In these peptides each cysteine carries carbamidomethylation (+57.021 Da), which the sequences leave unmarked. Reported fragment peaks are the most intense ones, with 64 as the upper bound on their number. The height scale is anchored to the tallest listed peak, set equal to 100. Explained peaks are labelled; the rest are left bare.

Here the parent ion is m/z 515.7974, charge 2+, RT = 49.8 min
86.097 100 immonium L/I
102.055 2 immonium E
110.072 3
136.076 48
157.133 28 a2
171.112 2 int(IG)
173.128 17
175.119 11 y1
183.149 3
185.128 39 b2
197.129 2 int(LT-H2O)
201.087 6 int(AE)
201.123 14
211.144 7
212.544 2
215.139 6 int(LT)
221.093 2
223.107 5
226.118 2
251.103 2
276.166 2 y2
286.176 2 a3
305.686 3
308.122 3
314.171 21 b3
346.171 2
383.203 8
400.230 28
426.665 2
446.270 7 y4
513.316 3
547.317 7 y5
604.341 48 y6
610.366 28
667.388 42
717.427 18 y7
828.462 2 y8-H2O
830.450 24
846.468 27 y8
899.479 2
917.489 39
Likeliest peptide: IAEIGTGLTR (99%)
PTMs: none
Calculated mass: 1029.5819 Da
Precursor error: -1.6 ppm
Intensity explained: 53%
Bonds covered: 7 of 9
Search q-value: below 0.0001
Observed mass: 1029.580 Da
Further peaks fit a co-eluting peptide: ISYGPLPQR, 2+, precursor 515.79. Ions: b2 (201.12), y3 (400.23), y4 (513.32), y5 (610.37), y6 (667.39), y7 (830.45), y8 (917.49)

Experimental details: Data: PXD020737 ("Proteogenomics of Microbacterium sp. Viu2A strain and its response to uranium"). Biological source: Microbacterium sp. Sample details: strain: Viu2A. For digestion, trypsin was used. The measurements were made on Q Exactive HF.